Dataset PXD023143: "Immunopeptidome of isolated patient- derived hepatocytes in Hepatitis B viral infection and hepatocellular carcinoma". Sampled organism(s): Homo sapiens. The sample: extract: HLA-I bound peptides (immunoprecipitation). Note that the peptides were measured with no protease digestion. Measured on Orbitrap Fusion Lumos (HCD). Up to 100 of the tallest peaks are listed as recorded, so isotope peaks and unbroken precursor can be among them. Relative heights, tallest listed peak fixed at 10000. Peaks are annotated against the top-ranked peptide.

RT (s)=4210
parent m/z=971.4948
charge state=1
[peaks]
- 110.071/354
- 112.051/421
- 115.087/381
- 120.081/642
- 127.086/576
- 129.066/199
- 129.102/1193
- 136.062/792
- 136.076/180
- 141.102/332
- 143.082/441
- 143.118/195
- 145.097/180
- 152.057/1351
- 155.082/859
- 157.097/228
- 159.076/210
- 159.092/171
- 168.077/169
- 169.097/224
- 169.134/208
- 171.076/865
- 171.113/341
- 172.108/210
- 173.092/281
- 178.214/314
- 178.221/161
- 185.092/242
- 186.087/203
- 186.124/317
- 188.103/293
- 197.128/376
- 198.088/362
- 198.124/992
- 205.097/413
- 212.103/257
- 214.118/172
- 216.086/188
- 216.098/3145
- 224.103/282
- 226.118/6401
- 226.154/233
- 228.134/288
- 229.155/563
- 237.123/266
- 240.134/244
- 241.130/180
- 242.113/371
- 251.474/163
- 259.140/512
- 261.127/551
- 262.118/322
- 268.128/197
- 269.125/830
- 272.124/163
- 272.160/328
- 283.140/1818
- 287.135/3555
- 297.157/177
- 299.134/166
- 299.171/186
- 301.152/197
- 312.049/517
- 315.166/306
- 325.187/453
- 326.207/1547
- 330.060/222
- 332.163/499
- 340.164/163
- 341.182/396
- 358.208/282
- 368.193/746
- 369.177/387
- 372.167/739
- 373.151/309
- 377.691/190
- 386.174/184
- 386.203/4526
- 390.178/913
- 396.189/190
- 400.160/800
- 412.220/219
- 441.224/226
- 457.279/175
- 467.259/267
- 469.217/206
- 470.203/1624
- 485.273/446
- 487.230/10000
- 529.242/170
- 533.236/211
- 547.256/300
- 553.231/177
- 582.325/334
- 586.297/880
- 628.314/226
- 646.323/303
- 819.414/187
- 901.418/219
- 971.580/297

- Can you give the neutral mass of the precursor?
  Evaluating 1 × (m/z − 1.00728) gives 970.488 Da.

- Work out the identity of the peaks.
  - y1, 205.097
- y2, 262.118
- y3, 390.178
- y4, 487.230
- y5, 586.297
- b2, 216.098
- b3, 287.135
- b4, 386.203
- b5, 485.273
- b6, 582.325
- y3-H2O, 372.167
- y4-H2O, 469.217
- y4-NH3, 470.203
- b4-H2O, 368.193
- b4-NH3, 369.177
- b5-H2O, 467.259
- a2, 188.103
- a3, 259.140
- a4, 358.208
- a5, 457.279
- internal AV-CO, 143.118
- internal TA-CO, 145.097
- internal TA-H2O, 155.082
- internal VP-CO, 169.134
- internal AV, 171.113
- internal TA, 173.092
- internal QG, 186.087
- internal VP, 197.128
- internal PQ-CO, 198.124
- internal PQ, 226.118
- internal TAV, 272.160
- internal PQG, 283.140
- internal VPQ, 325.187
- W immonium, 159.092

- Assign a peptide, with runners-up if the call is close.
  NTAVVPQGW - 99%

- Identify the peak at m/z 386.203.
  m/z 386.203 is labelled b4, which refers to the first 4 residues (NTAV), charge 1+.

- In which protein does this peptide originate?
  Microtubule-associated protein 4 (MAP4, P27816), residues 182 to 190.